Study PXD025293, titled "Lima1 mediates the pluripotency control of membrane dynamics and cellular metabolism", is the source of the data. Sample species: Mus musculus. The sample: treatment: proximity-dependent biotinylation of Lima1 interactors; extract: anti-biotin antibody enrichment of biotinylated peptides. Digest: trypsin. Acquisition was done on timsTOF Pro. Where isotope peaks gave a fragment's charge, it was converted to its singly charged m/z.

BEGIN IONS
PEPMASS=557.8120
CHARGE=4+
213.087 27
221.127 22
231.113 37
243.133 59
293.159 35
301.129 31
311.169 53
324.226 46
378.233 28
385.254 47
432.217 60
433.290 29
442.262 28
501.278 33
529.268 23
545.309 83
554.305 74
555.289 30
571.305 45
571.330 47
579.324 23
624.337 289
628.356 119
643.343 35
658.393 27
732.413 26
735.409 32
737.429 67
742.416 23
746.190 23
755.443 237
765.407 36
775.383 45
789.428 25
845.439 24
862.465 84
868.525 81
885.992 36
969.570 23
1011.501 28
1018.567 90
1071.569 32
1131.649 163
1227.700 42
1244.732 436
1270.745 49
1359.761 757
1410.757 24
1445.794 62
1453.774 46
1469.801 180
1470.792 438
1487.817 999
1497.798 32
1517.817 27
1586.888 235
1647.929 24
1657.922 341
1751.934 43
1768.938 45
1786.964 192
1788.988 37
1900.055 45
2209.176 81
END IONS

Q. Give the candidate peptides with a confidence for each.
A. QTVLEAVQDLLRPHGWPLR
How sure: 0.99
Alternative assignments: none found

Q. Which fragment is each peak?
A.
| m/z | ion |
|---|---|
| 213.09 | b2-NH3 |
| 243.13 | internal-LE |
| 311.17 | b3-H2O |
| 385.25 | y3 |
| 442.26 | b4 |
| 501.28 | y8-NH3++ |
| 554.31 | y4-NH3 |
| 571.31 | b5 |
| 571.33 | y4 |
| 624.34 | b6-H2O |
| 628.36 | y5 |
| 732.41 | b13++ |
| 735.41 | y12-H2O++ |
| 765.41 | y6 |
| 845.44 | y7-NH3 |
| 862.47 | y7 |
| 1018.57 | y8 |
| 1131.65 | y9 |
| 1227.70 | y10-NH3 |
| 1244.73 | y10 |
| 1359.76 | y11 |
| 1445.79 | b13-H2O |
| 1469.80 | y12-H2O |
| 1470.79 | y12-NH3 |
| 1487.82 | y12 |
| 1586.89 | y13 |
| 1768.94 | y15-H2O |
| 1786.96 | y15 |
| 1900.06 | y16 |

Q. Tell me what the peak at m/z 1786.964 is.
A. The peak at m/z 1786.964 is y15: the last 15 residues (EAVQDLLRPHGWPLR), charge 1+.

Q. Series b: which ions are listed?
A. b4, b5 and b13.

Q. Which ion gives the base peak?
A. Assignment for m/z 1487.817: y12, i.e. the last 12 residues (QDLLRPHGWPLR), charge 1+.